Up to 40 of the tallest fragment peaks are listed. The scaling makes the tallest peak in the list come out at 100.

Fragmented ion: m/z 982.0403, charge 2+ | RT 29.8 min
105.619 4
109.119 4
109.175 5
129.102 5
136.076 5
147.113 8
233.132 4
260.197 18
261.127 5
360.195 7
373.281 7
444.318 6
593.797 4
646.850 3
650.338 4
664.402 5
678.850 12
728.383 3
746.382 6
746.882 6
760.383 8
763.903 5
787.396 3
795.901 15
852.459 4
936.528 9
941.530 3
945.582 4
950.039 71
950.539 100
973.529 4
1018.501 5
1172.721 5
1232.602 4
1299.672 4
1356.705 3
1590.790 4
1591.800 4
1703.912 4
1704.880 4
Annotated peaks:
950.539 → prec-CH4SO++ M+1
950.039 → prec-CH4SO++
260.197 → y2+
795.901 → b15++
678.850 → b13++
147.113 → y1+
760.383 → b14++
360.195 → b3+
373.281 → y3+
444.318 → y4+
1018.501 → b9+
1172.721 → y11+
261.127 → b2+
129.102 → y1-H2O+
136.076 → Imm-Y
664.402 → y6+
233.132 → a2+
973.529 → prec-NH3++
1591.800 → b15+ M+1
593.797 → b11++
1590.790 → b15+
650.338 → b12++
1299.672 → b12+
945.582 → y9+
787.396 → b15-NH3++
1356.705 → b13+
Match: M(ox)LVNTTDRAPALGYAILK (prob. 0.99)
Elemental formula: C87H147N23O26S
Bonds covered: 11 of 17
Species: Akkermansia muciniphila
Neutral mass: 1962.066 Da
Order not shown by the fragments: M1-L2, N4-D7, R8-A9, P10-A11

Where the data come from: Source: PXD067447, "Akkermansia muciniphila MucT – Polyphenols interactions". The sample material stems from Akkermansia muciniphila ATCC BAA-835. Experimental condition: strain: MucT (ATCC BAA-835); material: cells; medium: basal medium; treatment: vehicle control; time: 21 h. Enzyme: trypsin. Note that the data were acquired on Orbitrap Exploris 480 with HCD fragmentation.